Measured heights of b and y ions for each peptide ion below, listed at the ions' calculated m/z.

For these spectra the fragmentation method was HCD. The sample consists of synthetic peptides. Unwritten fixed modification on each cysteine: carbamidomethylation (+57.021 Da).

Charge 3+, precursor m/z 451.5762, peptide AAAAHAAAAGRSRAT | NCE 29
> 120.066=10 "y1"
> 143.081=330 "b2"
> 214.119=300 "b3"
> 285.156=40 "b4"
> 395.220=30 "y8 2+"
> 422.215=90 "b5"
> 430.738=220 "y9 2+"
> 434.236=10 "y4"
> 466.257=780 "y10 2+"
> 493.252=30 "b6"
> 534.786=1000 "y11 2+"
> 564.289=10 "b7"
> 570.305=610 "y12 2+"
> 605.824=950 "y13 2+"
> 635.326=10 "b8"
> 641.342=170 "y14 2+"
> 860.470=10 "y9"

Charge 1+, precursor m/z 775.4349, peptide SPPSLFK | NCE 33
> 147.113=100 "y1"
> 185.092=810 "b2"
> 282.145=350 "b3"
> 294.181=340 "y2"
> 369.177=420 "b4"
> 407.265=210 "y3"
> 482.261=550 "b5"
> 494.297=80 "y4"
> 591.350=690 "y5"
> 629.329=480 "b6"
> 688.403=1000 "y6"

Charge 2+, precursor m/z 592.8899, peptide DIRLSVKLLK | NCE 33
> 147.113=690 "y1"
> 229.118=70 "b2"
> 260.197=490 "y2"
> 373.281=130 "y3"
> 385.219=50 "b3"
> 406.753=30 "b7 2+"
> 463.295=390 "b8 2+"
> 478.834=30 "y8 2+"
> 498.303=20 "b4"
> 501.376=40 "y4"
> 519.837=280 "b9 2+"
> 535.376=1000 "y9 2+"
> 585.336=30 "b5"
> 684.404=190 "b6"
> 800.560=20 "y7"
> 812.499=280 "b7"
> 925.583=200 "b8"
> 1038.667=130 "b9"

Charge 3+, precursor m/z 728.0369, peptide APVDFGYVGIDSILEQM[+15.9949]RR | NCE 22
> 169.097=250 "b2"
> 268.166=125 "b3"
> 383.193=250 "b4"
> 530.261=125 "b5"
> 667.348=125 "y11 2+"
> 716.882=250 "y12 2+"
> 798.414=125 "y13 2+"
> 826.925=750 "y14 2+"
> 900.459=500 "y15 2+"
> 957.973=1000 "y16 2+"
> 1007.507=625 "y17 2+"